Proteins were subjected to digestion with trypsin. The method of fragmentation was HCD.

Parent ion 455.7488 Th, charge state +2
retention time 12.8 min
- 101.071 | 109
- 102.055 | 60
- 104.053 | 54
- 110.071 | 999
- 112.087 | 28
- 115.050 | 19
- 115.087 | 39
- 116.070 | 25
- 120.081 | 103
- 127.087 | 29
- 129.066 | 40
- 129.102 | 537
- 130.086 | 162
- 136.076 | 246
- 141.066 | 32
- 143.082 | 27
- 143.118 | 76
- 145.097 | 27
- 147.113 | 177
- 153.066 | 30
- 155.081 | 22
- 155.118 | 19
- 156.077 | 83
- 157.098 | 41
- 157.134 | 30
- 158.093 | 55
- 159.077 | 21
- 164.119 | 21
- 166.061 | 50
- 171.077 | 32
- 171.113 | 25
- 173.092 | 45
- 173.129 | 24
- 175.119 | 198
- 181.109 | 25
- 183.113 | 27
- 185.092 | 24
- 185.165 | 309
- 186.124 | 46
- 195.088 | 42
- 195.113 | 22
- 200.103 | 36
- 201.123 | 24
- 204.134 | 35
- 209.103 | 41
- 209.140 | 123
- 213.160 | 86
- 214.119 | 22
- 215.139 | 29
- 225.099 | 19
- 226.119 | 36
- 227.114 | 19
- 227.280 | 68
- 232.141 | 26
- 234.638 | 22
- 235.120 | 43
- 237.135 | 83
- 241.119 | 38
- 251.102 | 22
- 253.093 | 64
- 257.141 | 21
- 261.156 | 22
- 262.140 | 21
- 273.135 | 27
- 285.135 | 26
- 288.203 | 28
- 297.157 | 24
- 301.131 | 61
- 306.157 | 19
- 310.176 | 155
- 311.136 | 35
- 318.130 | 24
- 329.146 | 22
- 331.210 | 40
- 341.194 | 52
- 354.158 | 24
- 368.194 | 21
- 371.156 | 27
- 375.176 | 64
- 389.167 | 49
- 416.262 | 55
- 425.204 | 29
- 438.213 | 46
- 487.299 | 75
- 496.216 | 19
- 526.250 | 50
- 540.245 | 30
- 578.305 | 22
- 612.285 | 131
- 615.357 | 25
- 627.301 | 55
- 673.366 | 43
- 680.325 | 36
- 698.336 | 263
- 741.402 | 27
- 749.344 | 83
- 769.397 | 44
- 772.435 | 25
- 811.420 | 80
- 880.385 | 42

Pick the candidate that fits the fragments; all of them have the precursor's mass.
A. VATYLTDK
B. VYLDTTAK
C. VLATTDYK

It is C, VLATTDYK. b and y ion matches: 4 for A, 2 for B and 8 for C.

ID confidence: 0.99
Explained peaks:
147.113 → y1
310.176 → y2
425.204 → y3
526.250 → y4
627.301 → y5
698.336 → y6
811.420 → y7
213.160 → b2
129.102 → y1-H2O
130.086 → y1-NH3
680.325 → y6-H2O
185.165 → a2
318.130 → int(TTD)
389.167 → int(ATTD)
136.076 → imm. Y